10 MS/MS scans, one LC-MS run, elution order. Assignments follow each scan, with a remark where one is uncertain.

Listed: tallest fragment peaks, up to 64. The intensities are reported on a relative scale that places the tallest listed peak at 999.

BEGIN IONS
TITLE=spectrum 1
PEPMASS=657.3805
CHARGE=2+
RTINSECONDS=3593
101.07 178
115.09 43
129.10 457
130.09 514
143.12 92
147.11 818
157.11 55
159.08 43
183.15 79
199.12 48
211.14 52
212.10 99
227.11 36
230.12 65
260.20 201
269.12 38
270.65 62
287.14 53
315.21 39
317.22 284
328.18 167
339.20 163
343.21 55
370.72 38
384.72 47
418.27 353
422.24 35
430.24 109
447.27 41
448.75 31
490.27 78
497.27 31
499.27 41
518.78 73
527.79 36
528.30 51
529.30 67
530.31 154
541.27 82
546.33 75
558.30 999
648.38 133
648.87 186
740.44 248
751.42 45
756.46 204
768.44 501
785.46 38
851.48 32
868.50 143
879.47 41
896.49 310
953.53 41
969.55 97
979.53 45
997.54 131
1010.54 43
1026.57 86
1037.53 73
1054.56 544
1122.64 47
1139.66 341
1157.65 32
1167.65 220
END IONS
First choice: RSVSQPLQTGIK
ID confidence: 99%
Share of listed intensity explained: 93%
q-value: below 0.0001
Peak annotations:
mz,ion
101.07,imm. Q
129.10,y1-18
130.09,y1-17
147.11,y1
159.08,TG internal
183.15,PL-28 internal
211.14,PL internal
212.10,QT-18 internal
227.11,b2-17
230.12,QT internal
260.20,y2
269.12,QTG-18 internal
287.14,QTG internal
315.21,a3
317.22,y3
328.18,b6^2
339.20,QPL internal
343.21,b3
384.72,b7^2
418.27,y4
430.24,b4
448.75,b8^2
490.27,b9-18^2
497.27,PLQTG internal
499.27,b9^2
518.78,b10-18^2
527.79,b10^2
529.30,y5-17
530.31,a5
541.27,b5-17
546.33,y5
558.30,b5
648.38,parent-18^2
648.87,parent-17^2
740.44,a7
751.42,b7-17
756.46,y7
768.44,b7
868.50,a8
879.47,b8-17
896.49,b8
969.55,a9
979.53,b9-18
997.54,b9
1026.57,a10
1037.53,b10-17
1054.56,b10
1139.66,a11
1157.65,y11
1167.65,b11

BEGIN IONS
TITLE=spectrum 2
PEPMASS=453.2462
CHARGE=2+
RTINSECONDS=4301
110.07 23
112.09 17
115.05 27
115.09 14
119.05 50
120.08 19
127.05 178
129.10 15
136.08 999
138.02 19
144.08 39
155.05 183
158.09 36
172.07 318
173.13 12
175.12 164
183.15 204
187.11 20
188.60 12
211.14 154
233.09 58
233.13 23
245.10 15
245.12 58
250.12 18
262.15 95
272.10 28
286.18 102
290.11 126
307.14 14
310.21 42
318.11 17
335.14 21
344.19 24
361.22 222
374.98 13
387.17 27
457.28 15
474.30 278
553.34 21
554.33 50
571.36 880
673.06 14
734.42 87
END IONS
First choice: GNYPIVSR
ID confidence: 99%
Share of listed intensity explained: 85%
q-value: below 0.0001
Peak annotations:
mz,ion
112.09,imm. R-17
136.08,imm. Y
144.08,a2
155.05,b2-17
158.09,y1-17
172.07,b2
175.12,y1
183.15,PI-28 internal
187.11,VS internal
211.14,PI internal
245.12,y2-17
262.15,y2
286.18,y5^2
307.14,a3
310.21,PIV internal
318.11,b3-17
335.14,b3
344.19,y3-17
361.22,y3
457.28,y4-17
474.30,y4
553.34,y5-18
554.33,y5-17
571.36,y5
734.42,y6

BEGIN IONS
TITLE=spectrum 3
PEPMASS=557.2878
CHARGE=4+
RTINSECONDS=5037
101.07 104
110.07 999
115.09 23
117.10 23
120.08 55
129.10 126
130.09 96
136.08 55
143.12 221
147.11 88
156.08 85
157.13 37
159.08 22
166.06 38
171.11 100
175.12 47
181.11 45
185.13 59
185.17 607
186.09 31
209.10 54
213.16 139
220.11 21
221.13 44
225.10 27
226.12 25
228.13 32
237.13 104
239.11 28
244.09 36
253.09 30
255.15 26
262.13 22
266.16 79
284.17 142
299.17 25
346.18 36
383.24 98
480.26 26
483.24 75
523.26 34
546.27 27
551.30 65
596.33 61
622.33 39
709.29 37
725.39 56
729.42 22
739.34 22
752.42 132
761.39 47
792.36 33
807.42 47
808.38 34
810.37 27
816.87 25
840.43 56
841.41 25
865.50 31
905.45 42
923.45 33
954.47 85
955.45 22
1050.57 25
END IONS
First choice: VIAVQDHTGTIHNDGGLDVHK
ID confidence: 90%
Share of listed intensity explained: 70%
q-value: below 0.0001
Peak annotations:
mz,ion
101.07,imm. Q
110.07,imm. H
129.10,y1-18
130.09,y1-17
143.12,AV-28 internal
147.11,y1
157.13,IA-28 internal
159.08,TG internal
171.11,AV internal
185.13,IA internal
185.17,a2
213.16,b2
225.10,DH-28 internal
228.13,VQ internal
237.13,VH internal
239.11,HT internal
244.09,QD internal
253.09,DH internal
266.16,y2-18
284.17,y2
299.17,AVQ internal
383.24,y3
480.26,y4-18
546.27,y10^2
725.39,y7
840.43,y8
954.47,y9
Probable co-eluting peptide: HAASLAAGQIGVLHGNR, 3+, precursor 557.97. Ions: y1 175.12, b2 209.10, y3 346.18, y4 483.24, y5 596.33, b7 622.33, y7 752.42, b9 807.42, y8 865.50

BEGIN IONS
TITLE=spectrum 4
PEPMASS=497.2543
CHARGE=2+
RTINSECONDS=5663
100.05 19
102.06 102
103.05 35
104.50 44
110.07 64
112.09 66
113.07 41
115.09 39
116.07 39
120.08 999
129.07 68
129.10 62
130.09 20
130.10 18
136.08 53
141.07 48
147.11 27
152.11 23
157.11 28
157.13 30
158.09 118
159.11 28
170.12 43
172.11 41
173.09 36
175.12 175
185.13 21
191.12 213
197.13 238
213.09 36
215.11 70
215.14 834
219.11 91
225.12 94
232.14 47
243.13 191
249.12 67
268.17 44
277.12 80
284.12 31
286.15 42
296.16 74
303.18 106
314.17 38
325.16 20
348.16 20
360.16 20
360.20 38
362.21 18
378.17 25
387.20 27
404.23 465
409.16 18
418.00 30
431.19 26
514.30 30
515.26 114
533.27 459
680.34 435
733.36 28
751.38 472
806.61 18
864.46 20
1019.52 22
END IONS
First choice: ELAFETAGR
ID confidence: 99%
Share of listed intensity explained: 82%
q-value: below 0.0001
Peak annotations:
mz,ion
102.06,a1
112.09,imm. R-17
120.08,imm. F
129.07,AG internal
157.11,y1-18
157.13,LA-28 internal
158.09,y1-17
173.09,TA internal
175.12,y1
185.13,LA internal
191.12,AF-28 internal
215.11,y2-17
215.14,a2
219.11,AF internal
225.12,b2-18
232.14,y2
243.13,b2
249.12,FE-28 internal
277.12,FE internal
286.15,y3-17
296.16,b3-18
303.18,y3
314.17,b3
348.16,AFE internal
360.16,FET-18 internal
378.17,FET internal
387.20,y4-17
404.23,y4
515.26,y5-18
533.27,y5
680.34,y6
733.36,y7-18
751.38,y7
864.46,y8

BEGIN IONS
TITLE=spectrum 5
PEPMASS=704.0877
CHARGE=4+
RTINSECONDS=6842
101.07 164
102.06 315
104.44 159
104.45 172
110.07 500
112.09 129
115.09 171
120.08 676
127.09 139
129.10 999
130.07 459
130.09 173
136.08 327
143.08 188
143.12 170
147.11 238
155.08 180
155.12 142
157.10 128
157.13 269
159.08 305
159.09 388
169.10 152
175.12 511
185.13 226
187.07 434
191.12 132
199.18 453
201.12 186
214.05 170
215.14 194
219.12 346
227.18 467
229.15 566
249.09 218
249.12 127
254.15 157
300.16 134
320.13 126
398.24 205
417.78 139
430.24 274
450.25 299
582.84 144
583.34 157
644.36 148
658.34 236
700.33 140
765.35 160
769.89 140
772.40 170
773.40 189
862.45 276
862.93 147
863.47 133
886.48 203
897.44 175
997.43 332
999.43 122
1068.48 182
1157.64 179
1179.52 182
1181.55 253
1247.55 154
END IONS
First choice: IKSEEAPWSSGLEFEGGNM(ox)GHRPGPK
ID confidence: 60%
Peak annotations:
mz,ion
102.06,imm. E
110.07,imm. H
112.09,imm. R-17
120.08,imm. F
129.10,y1-18
130.09,y1-17
147.11,y1
159.09,imm. W
398.24,y4
658.34,b6
700.33,y13^2

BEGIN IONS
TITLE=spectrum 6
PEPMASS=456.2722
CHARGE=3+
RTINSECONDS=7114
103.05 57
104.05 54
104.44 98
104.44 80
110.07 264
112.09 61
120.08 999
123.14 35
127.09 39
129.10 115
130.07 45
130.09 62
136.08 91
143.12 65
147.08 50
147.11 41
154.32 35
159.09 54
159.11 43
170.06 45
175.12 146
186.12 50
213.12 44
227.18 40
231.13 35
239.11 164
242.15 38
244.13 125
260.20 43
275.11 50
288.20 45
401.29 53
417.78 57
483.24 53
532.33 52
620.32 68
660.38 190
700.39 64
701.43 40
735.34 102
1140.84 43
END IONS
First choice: KHNTLIGAMLLR
ID confidence: 90%
Share of listed intensity explained: 24%
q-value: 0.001
Peak annotations:
mz,ion
104.05,imm. M
110.07,imm. H
112.09,imm. R-17
175.12,y1
242.15,IGA internal
288.20,y2
401.29,y3
532.33,y4
660.38,y6

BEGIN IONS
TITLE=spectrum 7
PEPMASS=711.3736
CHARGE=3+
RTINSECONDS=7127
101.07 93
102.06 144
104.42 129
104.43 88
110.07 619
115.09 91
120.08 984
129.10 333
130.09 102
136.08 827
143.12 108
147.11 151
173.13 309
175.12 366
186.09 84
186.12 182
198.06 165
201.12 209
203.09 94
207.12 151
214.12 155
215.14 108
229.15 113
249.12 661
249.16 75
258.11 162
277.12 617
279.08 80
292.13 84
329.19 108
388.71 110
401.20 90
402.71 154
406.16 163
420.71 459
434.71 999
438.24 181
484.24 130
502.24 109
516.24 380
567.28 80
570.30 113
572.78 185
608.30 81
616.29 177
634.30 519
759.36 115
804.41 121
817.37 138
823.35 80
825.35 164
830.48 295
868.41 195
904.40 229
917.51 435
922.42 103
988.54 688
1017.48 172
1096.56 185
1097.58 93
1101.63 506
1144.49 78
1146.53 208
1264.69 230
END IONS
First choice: RGM(ox)VSSPHYLASGSGLEVLR
ID confidence: 90%
Share of listed intensity explained: 45%
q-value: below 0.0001
Peak annotations:
mz,ion
102.06,imm. E
110.07,imm. H
136.08,imm. Y
175.12,y1
434.71,b8^2
516.24,b9^2
570.30,b6-64
572.78,b10^2
608.30,b11^2
616.29,b6-18
634.30,b6
804.41,b8-64
830.48,y8
868.41,b8
917.51,y9
988.54,y10
1101.63,y11
1264.69,y12
Probable co-eluting peptide: FEELSSYEYQK, 2+, precursor 711.83. Ions: y1 147.11, b2 277.12, b3 406.16, y3 438.24, y4 567.28, y6 817.37, y7 904.40, y9 1146.53

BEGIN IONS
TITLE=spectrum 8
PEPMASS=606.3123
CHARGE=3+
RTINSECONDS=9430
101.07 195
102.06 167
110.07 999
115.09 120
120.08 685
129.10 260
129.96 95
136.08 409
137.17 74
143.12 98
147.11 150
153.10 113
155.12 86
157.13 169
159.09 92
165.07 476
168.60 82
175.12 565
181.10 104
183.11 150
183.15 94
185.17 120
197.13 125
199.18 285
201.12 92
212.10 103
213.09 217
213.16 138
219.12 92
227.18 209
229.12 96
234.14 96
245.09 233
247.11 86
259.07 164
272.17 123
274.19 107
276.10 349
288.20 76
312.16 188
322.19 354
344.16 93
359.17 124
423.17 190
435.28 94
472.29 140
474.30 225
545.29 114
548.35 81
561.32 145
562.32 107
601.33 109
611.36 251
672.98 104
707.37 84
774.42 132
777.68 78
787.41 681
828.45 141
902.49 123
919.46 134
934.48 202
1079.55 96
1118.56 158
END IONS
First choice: LPM(ox)VELSEQYHSLVR
ID confidence: 99%
Share of listed intensity explained: 29%
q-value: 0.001
Peak annotations:
mz,ion
101.07,imm. Q
102.06,imm. E
110.07,imm. H
136.08,imm. Y
175.12,y1
183.15,a2
274.19,y2
344.16,PM(ox)V internal
474.30,y4
611.36,y5
774.42,y6
902.49,y7
1118.56,y9
Probable co-eluting peptide: ALHILNSGPPDVMNHNLETVPR, 4+, precursor 606.82. Ions: y2 272.17, b3 322.19, y4 472.29, y5 601.33, y7 828.45, y9 1079.55

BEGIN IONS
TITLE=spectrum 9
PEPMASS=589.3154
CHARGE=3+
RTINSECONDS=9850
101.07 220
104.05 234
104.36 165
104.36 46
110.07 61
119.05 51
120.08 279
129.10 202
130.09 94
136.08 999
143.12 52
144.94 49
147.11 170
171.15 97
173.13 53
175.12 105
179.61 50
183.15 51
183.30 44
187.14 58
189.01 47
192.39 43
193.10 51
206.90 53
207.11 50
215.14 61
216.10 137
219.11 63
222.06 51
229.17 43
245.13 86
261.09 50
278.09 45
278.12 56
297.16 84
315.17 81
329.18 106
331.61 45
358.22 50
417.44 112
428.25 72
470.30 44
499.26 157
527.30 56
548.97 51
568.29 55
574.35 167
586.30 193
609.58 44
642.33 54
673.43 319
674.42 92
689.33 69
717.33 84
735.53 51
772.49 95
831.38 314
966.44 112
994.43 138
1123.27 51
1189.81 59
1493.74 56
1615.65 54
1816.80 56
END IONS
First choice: RLNDSMGGYVVSQLVK
ID confidence: 99%
Share of listed intensity explained: 61%
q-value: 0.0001
Peak annotations:
mz,ion
101.07,imm. Q
104.05,imm. M
129.10,y1-18
130.09,y1-17
136.08,imm. Y
147.11,y1
216.10,SQ internal
297.16,VSQ-18 internal
315.17,VSQ internal
329.18,SQL internal
428.25,VSQL internal
470.30,y4-17
499.26,b4
568.29,b5-18
574.35,y5
586.30,b5
673.43,y6
689.33,a6
717.33,b6
772.49,y7
831.38,b8
966.44,a9
994.43,b9

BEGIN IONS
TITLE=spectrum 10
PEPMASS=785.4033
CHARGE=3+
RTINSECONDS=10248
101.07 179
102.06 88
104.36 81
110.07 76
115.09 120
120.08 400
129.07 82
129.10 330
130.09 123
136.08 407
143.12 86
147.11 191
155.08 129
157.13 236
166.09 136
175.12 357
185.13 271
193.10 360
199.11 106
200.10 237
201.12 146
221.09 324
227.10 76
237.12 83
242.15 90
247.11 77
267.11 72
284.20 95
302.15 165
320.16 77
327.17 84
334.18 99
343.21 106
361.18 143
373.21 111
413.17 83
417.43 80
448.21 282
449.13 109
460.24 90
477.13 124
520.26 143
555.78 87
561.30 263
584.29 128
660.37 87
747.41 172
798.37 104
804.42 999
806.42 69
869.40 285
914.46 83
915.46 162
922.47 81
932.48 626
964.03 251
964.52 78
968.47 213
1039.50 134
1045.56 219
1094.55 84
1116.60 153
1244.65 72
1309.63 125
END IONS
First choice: KDVNPDEAVAAGAAIQGSVLSGER
ID confidence: 99%
Share of listed intensity explained: 57%
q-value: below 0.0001
Peak annotations:
mz,ion
101.07,imm. Q
102.06,imm. E
129.07,AG internal
157.13,AI-28 internal
175.12,y1
185.13,AI internal
200.10,AAG internal
201.12,LS internal
227.10,b2-17
242.15,IQ internal
361.18,y3
413.17,PDEA internal
448.21,y4
520.26,b10^2
555.78,b11^2
561.30,y5
584.29,b12^2
660.37,y6
747.41,y7
798.37,b7
804.42,y8
869.40,b8
914.46,y9-18
915.46,y9-17
932.48,y9
968.47,b9
1039.50,b10
1045.56,y10
1116.60,y11
1244.65,y13
1309.63,b14

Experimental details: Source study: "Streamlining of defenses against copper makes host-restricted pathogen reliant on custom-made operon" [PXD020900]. Material from Bordetella bronchiseptica was analysed. The study examines how Bordetella species cope with copper excess. Bacteria grown in Stainer-Scholte medium with or without 2 mM CuSO4 were analysed by shotgun proteomics of soluble and insoluble fractions to find copper-induced proteins. Sample conditions: material: cells; medium: Stainer-Scholte medium. The digestion used trypsin. Instrument | Q Exactive.